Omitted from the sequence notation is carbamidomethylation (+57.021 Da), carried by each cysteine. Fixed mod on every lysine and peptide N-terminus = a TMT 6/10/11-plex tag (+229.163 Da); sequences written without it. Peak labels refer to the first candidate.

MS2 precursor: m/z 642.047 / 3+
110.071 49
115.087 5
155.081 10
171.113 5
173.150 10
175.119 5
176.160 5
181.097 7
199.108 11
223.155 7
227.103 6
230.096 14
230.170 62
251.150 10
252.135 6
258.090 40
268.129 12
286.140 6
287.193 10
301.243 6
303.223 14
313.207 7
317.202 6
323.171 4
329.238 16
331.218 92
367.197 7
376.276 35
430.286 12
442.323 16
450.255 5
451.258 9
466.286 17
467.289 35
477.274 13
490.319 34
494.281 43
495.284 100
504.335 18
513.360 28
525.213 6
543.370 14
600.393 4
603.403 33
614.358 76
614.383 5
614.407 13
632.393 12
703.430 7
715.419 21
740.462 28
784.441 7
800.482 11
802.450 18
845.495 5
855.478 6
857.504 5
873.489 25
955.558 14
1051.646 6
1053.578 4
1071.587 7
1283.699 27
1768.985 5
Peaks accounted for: [(376.276, "y1"), (490.319, "y2"), (603.403, "y3"), (740.462, "y4"), (1051.646, "y7"), (317.202, "b1"), (430.286, "b2"), (543.370, "b3"), (600.393, "b4"), (715.419, "b5"), (802.450, "b6"), (873.489, "b7"), (1071.587, "b9"), (784.441, "b6-H2O"), (855.478, "b7-H2O"), (1053.578, "b9-H2O"), (845.495, "a7"), (286.140, "int(LGD)"), (110.071, "imm(H)"), (230.170, "whole tag")]
Plausible peptides:
  SLLGDSAPTLHLNK - 0.99
Formula: C80[13C]8H148N20[15N]2O25; Matched intensity: 33%; Bond coverage: 12 of 13; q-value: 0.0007; From protein: Arf-GAP domain and FG repeat-containing protein 1 (AGFG1, P52594); Residues: 162-175; Measured neutral mass: 1923.119 Da; Stretches of unproven order: P8-T9

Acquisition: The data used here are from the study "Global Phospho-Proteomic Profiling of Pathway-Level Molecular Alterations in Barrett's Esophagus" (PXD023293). The sample was taken from Homo sapiens. Recorded for this sample: material: esophageal biopsy; multiplexed: Barrett's esophagus, paired adjacent normal and non-Barrett's control biopsies. Cleaved with trypsin. Instrument used: Q Exactive HF-X. Peaks come from MaxQuant's processed lists, in which most multiply charged fragments are given as 1+.